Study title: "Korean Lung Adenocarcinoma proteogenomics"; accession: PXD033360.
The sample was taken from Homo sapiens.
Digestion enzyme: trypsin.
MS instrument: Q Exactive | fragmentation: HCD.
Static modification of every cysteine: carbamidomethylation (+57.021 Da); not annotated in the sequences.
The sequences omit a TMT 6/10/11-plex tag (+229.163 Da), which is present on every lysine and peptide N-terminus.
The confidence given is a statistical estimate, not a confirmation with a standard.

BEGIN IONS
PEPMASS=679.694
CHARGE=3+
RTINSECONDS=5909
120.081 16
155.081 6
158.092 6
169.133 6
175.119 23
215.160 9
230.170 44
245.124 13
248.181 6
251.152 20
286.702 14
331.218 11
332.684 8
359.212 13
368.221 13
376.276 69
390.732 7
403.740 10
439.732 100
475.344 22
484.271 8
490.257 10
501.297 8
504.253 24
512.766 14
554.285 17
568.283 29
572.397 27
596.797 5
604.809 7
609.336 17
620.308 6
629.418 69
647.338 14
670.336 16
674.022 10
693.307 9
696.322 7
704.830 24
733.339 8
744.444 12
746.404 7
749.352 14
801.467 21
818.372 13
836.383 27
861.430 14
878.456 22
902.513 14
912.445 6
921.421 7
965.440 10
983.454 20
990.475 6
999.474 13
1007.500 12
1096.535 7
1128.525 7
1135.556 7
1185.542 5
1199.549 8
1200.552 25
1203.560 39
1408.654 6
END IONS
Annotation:
* 376.28 = y1 +K
* 475.34 = y2 +V
* 572.40 = y3 +P
* 286.70 = y3++
* 629.42 = y4 +G
* 744.44 = y5 +D
* 801.47 = y6 +G
* 902.51 = y7 +T
* 501.30 = b2 +RD
* 251.15 = b2++
* 332.68 = b3++ +Y
* 878.46 = b5 +VD
* 439.73 = b5++
* 1007.50 = b6 +E
* 504.25 = b6++
* 1135.56 = b7 +Q
* 568.28 = b7++
* 1408.65 = b10 +TGD
* 704.83 = b10++
* 733.34 = b11++ +G
* 484.27 = b2-NH3
* 647.34 = b3-NH3
* 746.40 = b4-NH3
* 861.43 = b5-NH3
* 990.48 = b6-NH3
* 696.32 = b10-NH3++
* 674.02 = prec-NH3+++
* 155.08 = internal GP
* 230.17 = whole tag
Top hit: RDYVDEQTGDGPVK (confidence 0.99)
Mods: only the fixed ones
Calculated mass: 2036.0580 Da
Share of listed intensity explained: 59%
Bond coverage: 11 of 13
Protein match: Syndetin (VPS50, Q96JG6)
Protein's organism: Homo sapiens
Precursor neutral mass: 2036.060 Da